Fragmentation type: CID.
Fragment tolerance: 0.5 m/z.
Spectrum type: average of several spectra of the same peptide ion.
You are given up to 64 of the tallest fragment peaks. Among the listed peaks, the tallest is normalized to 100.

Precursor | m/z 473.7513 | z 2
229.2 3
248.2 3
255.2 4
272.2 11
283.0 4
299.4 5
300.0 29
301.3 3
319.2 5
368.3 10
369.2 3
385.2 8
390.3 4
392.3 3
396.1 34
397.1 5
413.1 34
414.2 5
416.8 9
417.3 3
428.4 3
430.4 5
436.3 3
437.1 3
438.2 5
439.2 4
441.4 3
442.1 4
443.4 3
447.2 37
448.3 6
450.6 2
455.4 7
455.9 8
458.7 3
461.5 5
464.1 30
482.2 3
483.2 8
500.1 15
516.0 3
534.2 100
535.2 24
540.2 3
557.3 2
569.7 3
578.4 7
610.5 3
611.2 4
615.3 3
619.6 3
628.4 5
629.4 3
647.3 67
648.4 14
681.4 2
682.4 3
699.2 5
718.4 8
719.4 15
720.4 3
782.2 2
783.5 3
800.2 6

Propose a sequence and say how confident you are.
GGNAISGAATK
Probability: 99%

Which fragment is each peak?
248.2: y2, 283.0: b4-17, 300.0: b4, 319.2: y3, 396.1: b5-17, 397.1: b5-17 M+1, 413.1: b5, 414.2: b5 M+1, 416.8: y9^2+, 447.2: y5, 448.3: y5 M+1, 482.2: b6-18, 483.2: b6-17, 500.1: b6, 534.2: y6, 535.2: y6 M+1, 540.2: b7-17, 557.3: b7, 611.2: b8-17, 647.3: y7, 648.4: y7 M+1, 699.2: b9, 718.4: y8, 782.2: b10-18, 800.2: b10

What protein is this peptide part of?
Entericidin B (ecnB, P0ADB7), residues 35 to 45.

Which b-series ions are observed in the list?
b4, b5, b6, b7, b9 and b10.

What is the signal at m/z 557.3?
The peak at m/z 557.3 comes from b7, that is, the first 7 residues (GGNAISG), charge 1+.